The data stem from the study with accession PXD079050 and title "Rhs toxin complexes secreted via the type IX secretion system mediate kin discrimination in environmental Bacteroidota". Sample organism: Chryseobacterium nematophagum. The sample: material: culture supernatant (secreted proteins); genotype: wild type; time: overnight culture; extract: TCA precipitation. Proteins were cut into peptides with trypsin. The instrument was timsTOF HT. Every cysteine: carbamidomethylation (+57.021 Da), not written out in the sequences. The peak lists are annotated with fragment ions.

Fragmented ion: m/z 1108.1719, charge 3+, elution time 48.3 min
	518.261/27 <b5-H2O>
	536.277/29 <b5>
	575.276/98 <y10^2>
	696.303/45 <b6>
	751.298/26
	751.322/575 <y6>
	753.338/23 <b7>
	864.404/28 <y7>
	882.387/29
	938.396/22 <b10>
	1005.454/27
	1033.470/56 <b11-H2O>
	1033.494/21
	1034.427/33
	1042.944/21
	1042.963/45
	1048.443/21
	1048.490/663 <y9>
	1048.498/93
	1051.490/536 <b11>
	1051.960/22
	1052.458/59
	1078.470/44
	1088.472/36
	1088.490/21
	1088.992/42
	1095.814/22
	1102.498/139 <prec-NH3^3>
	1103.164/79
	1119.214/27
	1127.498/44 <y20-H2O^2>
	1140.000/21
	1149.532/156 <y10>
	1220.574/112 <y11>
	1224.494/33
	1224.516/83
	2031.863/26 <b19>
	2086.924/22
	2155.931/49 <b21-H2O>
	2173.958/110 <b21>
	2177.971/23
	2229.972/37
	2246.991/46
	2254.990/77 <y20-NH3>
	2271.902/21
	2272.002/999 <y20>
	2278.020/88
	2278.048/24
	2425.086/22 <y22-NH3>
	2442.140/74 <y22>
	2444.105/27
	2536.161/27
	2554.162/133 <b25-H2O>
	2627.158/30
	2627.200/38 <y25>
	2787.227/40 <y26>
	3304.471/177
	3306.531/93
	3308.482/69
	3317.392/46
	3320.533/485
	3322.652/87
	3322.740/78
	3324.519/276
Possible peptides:
  SFTTVCGGAGIPYNQDFESAATPSIPMCTSR: strong, 90%
Mods: only the fixed ones; Chemical formula: C141H216N38O49S3; Calculated mass: 3321.4740 Da; Precursor error: +6.0 ppm; Intensity explained: 63%; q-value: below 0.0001; Protein: Fibronectin type III domain-containing protein (D1632_13490, A0A3M7L8R7); Location: 386-416; Organism: Chryseobacterium nematophagum; Measured neutral mass: 3321.494 Da